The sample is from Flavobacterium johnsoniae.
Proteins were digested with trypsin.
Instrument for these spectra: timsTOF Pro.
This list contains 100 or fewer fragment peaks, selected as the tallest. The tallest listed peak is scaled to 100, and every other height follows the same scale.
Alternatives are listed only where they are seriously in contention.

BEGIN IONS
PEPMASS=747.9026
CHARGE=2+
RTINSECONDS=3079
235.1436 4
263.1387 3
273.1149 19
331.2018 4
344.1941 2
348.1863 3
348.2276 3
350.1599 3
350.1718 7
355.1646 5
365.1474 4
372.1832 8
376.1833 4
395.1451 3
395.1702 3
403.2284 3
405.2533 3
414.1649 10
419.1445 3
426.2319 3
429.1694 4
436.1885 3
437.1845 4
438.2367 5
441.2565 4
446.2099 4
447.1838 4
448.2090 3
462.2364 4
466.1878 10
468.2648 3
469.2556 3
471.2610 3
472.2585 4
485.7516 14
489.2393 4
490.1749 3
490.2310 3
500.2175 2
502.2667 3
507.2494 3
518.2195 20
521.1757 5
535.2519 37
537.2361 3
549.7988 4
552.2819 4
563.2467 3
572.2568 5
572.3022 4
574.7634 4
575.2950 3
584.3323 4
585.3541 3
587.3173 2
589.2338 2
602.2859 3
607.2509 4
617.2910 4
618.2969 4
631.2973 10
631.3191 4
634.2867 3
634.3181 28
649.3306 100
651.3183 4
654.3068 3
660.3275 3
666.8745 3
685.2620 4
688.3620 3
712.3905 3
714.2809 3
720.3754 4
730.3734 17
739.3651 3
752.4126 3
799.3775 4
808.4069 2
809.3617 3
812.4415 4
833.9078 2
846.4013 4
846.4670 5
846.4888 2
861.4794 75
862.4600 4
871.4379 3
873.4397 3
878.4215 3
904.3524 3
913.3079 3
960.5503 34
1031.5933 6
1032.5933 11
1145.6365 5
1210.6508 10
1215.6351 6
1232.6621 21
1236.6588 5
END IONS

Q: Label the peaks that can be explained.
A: 438.2367: y4, 552.2819: y5 +N, 649.3306: y6 +P, 861.4794: y8 +IV, 960.5503: y9 +V, 1031.5933: y10 +A, 1145.6365: y11 +N, 1232.6621: y12 +S, 263.1387: b2 +YV, 350.1718: b3 +S, 535.2519: b5 +NA, 634.3181: b6 +V, 846.4670: b8 +IV, 472.2585: y9-NH3 2+, 1215.6351: y12-NH3, 446.2099: b4-H2O, 447.1838: b4-NH3, 518.2195: b5-NH3, 617.2910: b6-NH3, 730.3734: b7-NH3, 235.1436: a2

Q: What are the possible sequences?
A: {"YVSNAVIVPNYGAK": "99%"}

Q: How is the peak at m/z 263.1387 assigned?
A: m/z 263.1387 is identified as b2, representing the first 2 residues (YV), charge 1+.

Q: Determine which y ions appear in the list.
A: y4, y5, y6, y8, y9, y10, y11 and y12.

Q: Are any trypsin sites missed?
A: No missed sites.

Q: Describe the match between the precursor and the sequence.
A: Error +1.9 ppm vs. calculated m/z 747.9012.